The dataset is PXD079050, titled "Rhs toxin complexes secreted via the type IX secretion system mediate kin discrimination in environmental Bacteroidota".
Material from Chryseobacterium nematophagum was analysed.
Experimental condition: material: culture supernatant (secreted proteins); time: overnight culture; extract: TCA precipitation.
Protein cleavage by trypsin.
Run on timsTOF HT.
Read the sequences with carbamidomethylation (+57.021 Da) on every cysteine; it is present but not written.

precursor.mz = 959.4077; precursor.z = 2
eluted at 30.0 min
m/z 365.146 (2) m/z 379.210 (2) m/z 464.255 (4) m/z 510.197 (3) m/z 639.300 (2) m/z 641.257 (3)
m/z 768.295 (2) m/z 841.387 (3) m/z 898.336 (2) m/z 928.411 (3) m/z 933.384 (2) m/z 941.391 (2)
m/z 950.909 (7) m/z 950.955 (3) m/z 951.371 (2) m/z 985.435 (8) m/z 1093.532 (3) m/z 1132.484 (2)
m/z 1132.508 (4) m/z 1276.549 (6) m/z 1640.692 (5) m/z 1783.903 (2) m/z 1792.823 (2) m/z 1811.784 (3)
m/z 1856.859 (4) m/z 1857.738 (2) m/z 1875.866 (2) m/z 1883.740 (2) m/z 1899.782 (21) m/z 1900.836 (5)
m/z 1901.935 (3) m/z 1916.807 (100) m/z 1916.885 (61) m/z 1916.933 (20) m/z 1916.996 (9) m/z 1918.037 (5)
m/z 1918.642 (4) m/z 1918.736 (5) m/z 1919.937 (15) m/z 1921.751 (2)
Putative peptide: YNSYNGSFGSSNSSSGFR - 0.90
Modifications: none | Monoisotopic mass: 1916.7925 Da | Precursor mass error: +4.3 ppm | Share of listed intensity explained: 12% | Bonds covered: 8 of 17 | Precursor neutral mass: 1916.801 Da
Fragment annotation: b3 365.146, y3 379.210, b4-18 510.197, b7-18 768.295, y8 841.387, y9 928.411, b8 933.384, y10 985.435, y11 1132.508, y13 1276.549, y16 1640.692